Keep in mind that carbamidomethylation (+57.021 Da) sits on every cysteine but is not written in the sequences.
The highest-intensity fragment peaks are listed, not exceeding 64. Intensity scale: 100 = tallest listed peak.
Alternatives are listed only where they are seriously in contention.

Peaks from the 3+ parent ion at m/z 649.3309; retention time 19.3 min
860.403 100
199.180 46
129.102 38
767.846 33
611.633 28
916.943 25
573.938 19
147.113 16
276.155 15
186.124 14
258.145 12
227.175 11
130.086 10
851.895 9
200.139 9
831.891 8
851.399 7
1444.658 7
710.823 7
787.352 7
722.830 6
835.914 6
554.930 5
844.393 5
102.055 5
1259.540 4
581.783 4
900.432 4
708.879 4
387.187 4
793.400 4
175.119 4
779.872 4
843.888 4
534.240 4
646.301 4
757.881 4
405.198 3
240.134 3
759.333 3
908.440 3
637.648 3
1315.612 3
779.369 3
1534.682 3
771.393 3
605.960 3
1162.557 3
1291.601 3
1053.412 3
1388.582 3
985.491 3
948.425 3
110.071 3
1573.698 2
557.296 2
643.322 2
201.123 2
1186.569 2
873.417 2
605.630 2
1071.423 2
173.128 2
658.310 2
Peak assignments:
147.113  y_1+
276.155  y_2+
405.198  y_3+
534.240  y_4+
948.425  y_7+
1162.557  y_9+
581.783  y_9++
1291.601  y_10+
646.301  y_10++
710.823  y_11++
1534.682  y_12+
767.846  y_12++
831.891  y_13++
554.930  y_13+++
860.403  y_14++
573.938  y_14+++
916.943  y_15++
611.633  y_15+++
227.175  b_2+
771.393  b_13++
835.914  b_14++
900.432  b_15++
129.102  y_1-H2O+
130.086  y_1-NH3+
258.145  y_2-H2O+
387.187  y_3-H2O+
759.333  y_12-NH3++
851.399  y_14-H2O++
851.895  y_14-NH3++
908.440  y_15-NH3++
199.180  a_2+
643.322  p-H2O+++
186.124  int GK
102.055  immonium E
Top candidate: ILGKNEETLREEEEEK, almost certain, 99%
Modified residues: none
Calculated mass: 1944.9640 Da
Precursor mass error: +3.5 ppm
Matched intensity: 81%
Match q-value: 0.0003
Measured neutral mass: 1944.971 Da
Residues the ladder does not order: T8-L9, R10-E12

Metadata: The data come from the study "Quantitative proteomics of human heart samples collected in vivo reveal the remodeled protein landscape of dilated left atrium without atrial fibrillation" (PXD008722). Organism of origin: Homo sapiens. Deep label-free proteomics of cardiac biopsies taken during mitral valve surgery from patients with mitral valve regurgitation and dilated left atrium but no atrial fibrillation, comparing right atrium, left atrium and left ventricle. These runs cover only right atrial biopsies from three individuals, each pre-fractionated into 12 high-pH fractions. Recorded for this sample: material: right atrium biopsy; clinical group: mitral valve regurgitation; fraction: 7. Digest: trypsin. Instrument used: Q Exactive. Fragmentation used: HCD.